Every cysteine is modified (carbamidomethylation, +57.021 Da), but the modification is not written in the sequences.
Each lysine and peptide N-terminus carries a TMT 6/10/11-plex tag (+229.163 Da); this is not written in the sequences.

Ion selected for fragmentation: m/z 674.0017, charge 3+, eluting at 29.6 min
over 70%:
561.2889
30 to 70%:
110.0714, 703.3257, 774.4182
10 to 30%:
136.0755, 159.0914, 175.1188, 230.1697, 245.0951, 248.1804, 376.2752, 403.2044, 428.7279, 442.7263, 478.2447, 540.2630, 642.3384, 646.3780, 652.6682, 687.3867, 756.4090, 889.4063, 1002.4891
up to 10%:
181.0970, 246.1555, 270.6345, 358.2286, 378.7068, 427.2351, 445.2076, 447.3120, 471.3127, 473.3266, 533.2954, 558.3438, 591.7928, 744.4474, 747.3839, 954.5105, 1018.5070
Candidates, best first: {"QLSESPM[Oxidation]LWYHNNR": "99%"}
Monoisotopic mass: 2018.9835 Da
Mass error: -0.1 ppm
Intensity explained: 58%
Protein's organism: Oceanidesulfovibrio marinus
Order not fixed by the main ion series: P6-M7
Peak annotations:
m/z 175.1188: y1
m/z 403.2044: y3
m/z 540.2630: y4
m/z 270.6345: y4²⁺
m/z 703.3257: y5
m/z 889.4063: y6
m/z 445.2076: y6²⁺
m/z 1002.4891: y7
m/z 358.2286: b1
m/z 471.3127: b2
m/z 558.3438: b3
m/z 687.3867: b4
m/z 774.4182: b5
m/z 1018.5070: b7
m/z 756.4090: b5-H2O
m/z 954.5105: b7-CH4SO
m/z 652.6682: parent-CH4SO³⁺
m/z 245.0951: int. PM[Oxidation]
m/z 110.0714: imm(H)
m/z 136.0755: imm(Y)
m/z 159.0914: imm(W)
m/z 230.1697: cleaved tag

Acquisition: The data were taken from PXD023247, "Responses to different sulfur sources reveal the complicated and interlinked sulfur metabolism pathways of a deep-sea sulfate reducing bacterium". Species: Oceanidesulfovibrio marinus. Conditions of this sample: run type: fraction series; strain: CS1; material: cells. Proteolysis was carried out with trypsin. How were the spectra acquired? On Q Exactive Plus, using HCD.